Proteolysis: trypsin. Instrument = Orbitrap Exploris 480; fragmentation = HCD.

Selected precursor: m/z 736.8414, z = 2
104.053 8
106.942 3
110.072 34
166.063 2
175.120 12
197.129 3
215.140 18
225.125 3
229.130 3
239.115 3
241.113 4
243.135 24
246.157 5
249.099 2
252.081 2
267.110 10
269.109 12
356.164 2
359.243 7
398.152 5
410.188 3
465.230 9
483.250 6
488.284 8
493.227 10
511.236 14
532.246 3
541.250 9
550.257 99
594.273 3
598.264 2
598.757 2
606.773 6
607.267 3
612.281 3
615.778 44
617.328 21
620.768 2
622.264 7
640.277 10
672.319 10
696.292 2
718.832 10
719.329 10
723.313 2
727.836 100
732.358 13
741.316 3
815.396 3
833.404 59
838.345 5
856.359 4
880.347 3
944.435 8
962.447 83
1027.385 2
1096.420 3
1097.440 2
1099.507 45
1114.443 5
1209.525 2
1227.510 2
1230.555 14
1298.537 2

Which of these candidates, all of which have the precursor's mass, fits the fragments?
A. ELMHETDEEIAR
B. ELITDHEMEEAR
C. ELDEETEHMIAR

(A)

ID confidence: near certain, 99%
Labelled peaks: 104.053 [immonium M], 110.072 [immonium H], 175.120 [y1], 215.140 [a2], 225.125 [b2-H2O], 229.130 [y2-NH3], 239.115 [internal HE-CO], 241.113 [internal MH-CO], 243.135 [b2], 246.157 [y2], 249.099 [internal HE-H2O], 267.110 [internal HE], 269.109 [internal MH], 356.164 [b3-H2O], 359.243 [y3], 398.152 [internal MHE], 488.284 [y4], 493.227 [b4-H2O], 511.236 [b4], 541.250 [y9-H2O 2+], 550.257 [y9 2+], 606.773 [y10-H2O 2+], 607.267 [y10-NH3 2+], 612.281 [a5], 615.778 [y10 2+], 617.328 [y5], 622.264 [b5-H2O], 640.277 [b5], 672.319 [y11 2+], 723.313 [b6-H2O], 727.836 [precursor-H2O 2+], 732.358 [y6], 815.396 [y7-H2O], 833.404 [y7], 838.345 [b7-H2O], 856.359 [b7], 944.435 [y8-H2O], 962.447 [y8], 1099.507 [y9], 1114.443 [b9], 1209.525 [b10-H2O], 1230.555 [y10]